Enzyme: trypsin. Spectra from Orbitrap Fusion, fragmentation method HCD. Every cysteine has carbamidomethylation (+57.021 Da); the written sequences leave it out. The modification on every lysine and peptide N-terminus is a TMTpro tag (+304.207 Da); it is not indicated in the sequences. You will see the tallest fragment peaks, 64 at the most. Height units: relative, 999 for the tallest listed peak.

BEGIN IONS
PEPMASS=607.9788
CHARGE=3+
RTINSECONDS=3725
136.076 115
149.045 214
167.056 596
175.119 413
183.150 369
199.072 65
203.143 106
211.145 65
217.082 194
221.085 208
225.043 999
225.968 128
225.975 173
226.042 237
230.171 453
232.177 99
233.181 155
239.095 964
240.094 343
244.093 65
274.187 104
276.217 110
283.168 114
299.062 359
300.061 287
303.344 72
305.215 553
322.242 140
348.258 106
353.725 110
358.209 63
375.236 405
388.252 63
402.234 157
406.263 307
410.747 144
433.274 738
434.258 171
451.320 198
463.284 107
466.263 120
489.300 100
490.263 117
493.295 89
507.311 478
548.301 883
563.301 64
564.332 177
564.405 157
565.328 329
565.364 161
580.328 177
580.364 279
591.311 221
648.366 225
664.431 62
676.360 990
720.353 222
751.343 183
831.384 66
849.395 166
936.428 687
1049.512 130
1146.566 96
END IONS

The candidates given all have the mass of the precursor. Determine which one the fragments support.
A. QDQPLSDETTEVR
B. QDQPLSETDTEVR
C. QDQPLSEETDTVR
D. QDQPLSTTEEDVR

Selected: C, QDQPLSEETDTVR. Series b and y, matched ions: 9 for A, 10 for B, 13 for C and 9 for D.

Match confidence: near certain
Fragment ions: 676.360 [b3]; 548.301 [b2]; 433.274 [b1]; 936.428 [y8]; 305.215 [cleaved tag]; 175.119 [y1]; 375.236 [y3]; 648.366 [a3]; 720.353 [y6]; 591.311 [y5]; 849.395 [y7]; 1049.512 [y9]; 490.263 [y4]; 274.187 [y2]; 1146.566 [y10]; 831.384 [y7-H2O]; 358.209 [y3-NH3]